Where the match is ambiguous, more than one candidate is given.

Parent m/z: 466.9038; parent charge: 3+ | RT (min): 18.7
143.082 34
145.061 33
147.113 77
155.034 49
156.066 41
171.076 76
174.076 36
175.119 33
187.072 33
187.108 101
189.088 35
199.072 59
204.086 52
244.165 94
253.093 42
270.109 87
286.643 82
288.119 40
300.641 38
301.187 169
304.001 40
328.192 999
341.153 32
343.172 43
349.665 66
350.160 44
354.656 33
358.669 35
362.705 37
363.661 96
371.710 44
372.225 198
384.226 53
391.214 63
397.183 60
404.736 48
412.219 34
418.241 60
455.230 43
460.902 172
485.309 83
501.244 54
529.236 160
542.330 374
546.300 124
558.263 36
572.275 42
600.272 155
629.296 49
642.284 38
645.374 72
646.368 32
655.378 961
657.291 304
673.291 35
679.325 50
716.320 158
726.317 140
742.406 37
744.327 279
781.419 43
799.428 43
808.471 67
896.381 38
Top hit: GERGEAGSP(+15.99)GIAGPK
Match probability: 90%
Could also be: n/a
Modifications: oxidation on P9
Elemental formula: C57H95N19O22
Monoisotopic mass: 1397.6899 Da
Share of listed intensity explained: 74%
Backbone bonds with an ion: 12 of 14
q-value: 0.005
Protein: Collagen alpha-1(III) chain (COL3A1, P04258)
Protein positions: 291-305
Taxon: Bos taurus
Order taken from the database: G1-E2, G4-E5
Identified fragments:
143.082,internal-P(+15.99)G-CO
145.061,internal-GS
147.113,y1
171.076,internal-P(+15.99)G
187.072,b2
244.165,y2
300.641,b6++
301.187,y3
328.192,y7++
343.172,b3
362.705,y8-H2O++
363.661,b8-H2O++
371.710,y8++
372.225,y4
391.214,y9-H2O++
412.219,internal-P(+15.99)GIAG
460.902,p-H2O+++
485.309,y5
501.244,a5
529.236,b5
542.330,y6
572.275,a6
600.272,b6
629.296,a7
655.378,y7
657.291,b7
726.317,b8-H2O
742.406,y8
744.327,b8
781.419,y9-H2O
799.428,y9
896.381,b10-H2O

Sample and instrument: Derived from Bos taurus. Enzyme used for proteolysis: trypsin. Acquired on Q Exactive with HCD.